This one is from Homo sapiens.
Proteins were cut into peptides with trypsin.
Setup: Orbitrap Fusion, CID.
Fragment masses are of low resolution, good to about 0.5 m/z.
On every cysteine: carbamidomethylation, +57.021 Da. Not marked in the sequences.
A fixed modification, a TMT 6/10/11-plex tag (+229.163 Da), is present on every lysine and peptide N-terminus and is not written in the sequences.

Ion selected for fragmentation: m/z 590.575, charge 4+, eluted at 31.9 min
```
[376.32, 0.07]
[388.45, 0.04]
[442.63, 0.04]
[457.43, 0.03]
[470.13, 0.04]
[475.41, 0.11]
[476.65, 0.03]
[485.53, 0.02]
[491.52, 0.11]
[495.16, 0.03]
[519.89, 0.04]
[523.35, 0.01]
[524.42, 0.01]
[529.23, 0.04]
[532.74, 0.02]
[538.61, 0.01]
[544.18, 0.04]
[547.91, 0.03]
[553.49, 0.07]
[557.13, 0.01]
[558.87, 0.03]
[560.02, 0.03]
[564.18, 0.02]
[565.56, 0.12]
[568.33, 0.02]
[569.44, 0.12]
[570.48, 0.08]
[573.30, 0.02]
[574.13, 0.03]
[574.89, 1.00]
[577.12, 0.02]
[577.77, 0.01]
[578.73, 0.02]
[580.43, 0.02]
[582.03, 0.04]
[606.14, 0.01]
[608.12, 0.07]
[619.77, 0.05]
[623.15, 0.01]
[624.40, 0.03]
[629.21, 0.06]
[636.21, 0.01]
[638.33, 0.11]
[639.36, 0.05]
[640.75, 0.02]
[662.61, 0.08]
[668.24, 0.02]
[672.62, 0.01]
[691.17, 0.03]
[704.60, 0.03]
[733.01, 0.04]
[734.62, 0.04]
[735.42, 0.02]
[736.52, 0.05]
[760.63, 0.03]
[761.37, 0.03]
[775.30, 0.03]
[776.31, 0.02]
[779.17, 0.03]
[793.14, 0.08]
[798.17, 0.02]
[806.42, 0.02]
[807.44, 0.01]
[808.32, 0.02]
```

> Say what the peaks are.
y1 = 376.32, y2 = 475.41, b11 3+ = 491.52, b13 3+ = 574.89, y3 = 638.33, y3 iso1 = 639.36, b12 2+ = 793.14

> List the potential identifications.
#1 ERPAYAVHGNM[Oxidation]LHYVK | 95%

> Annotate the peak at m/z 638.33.
Peak m/z 638.33 -> y3: the last 3 residues (YVK), charge 1+.

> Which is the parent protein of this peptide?
Coatomer subunit alpha (COPA, P53621), residues 322 to 337.